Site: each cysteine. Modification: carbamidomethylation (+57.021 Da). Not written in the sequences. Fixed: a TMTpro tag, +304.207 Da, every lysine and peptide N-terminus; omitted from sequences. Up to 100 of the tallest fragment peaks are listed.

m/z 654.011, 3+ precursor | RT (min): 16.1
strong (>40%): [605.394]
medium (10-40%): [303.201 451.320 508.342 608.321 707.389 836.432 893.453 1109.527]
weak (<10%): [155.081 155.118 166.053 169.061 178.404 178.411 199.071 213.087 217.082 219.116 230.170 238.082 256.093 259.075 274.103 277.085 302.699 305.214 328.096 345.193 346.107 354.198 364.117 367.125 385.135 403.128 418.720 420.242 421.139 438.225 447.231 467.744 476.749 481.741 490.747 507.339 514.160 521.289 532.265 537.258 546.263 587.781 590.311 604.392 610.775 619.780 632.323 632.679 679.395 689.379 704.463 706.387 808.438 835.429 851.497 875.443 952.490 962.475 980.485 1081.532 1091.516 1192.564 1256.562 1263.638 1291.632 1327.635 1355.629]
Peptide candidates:
- DTSVEGSEM(ox)VPGK [almost certain, 99%]
Formula: C70[13C]14H140N16[15N]4O30S; Explained intensity: 77%; Cleavages seen: 12 of 12; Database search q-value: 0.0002; From protein: Regulator of chromosome condensation (RCC1, P18754); Location: 102-114; Species: Homo sapiens; Neutral mass: 1959.011 Da; Order not fixed by the main ion series: none
Fragment ions:
155.08 internal-PG
199.07 internal-SE-H2O
217.08 internal-SE
256.09 internal-EGS-H2O
259.08 internal-EM(ox)-H2O
274.10 internal-EGS
277.09 internal-EM(ox)
303.20 y(3)^2+
305.21 whole tag
346.11 internal-SEM(ox)-H2O
364.12 internal-SEM(ox)
420.24 b(1)
421.14 internal-GSEM(ox)
451.32 y(1)
508.34 y(2)
521.29 b(2)
590.31 b(3)-H2O
605.39 y(3)
608.32 b(3)
632.68 precursor-CH4SO^3+
679.40 a(4)
689.38 b(4)-H2O
704.46 y(4)
707.39 b(4)
808.44 a(5)
836.43 b(5)
851.50 y(5)
875.44 b(6)-H2O
893.45 b(6)
952.49 a(7)
962.48 b(7)-H2O
980.49 b(7)
1081.53 a(8)
1091.52 b(8)-H2O
1109.53 b(8)
1192.56 b(9)-CH4SO
1256.56 b(9)
1291.63 b(10)-CH4SO
1327.64 a(10)
1355.63 b(10)

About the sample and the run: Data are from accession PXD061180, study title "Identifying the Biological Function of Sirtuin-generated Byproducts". Taxonomy: Homo sapiens. Sample details: strain: HCT116; material: cell lysate; extract: soluble fraction after 48-58 °C heat gradient; multiplexed treatments: water control, O-acetyl-ADP-ribose, ADP-ribose, nicotinamide, NAD, AMP (1 mM each). Digestion enzyme: trypsin. Mass spectrometer Orbitrap Fusion Lumos, fragmentation HCD.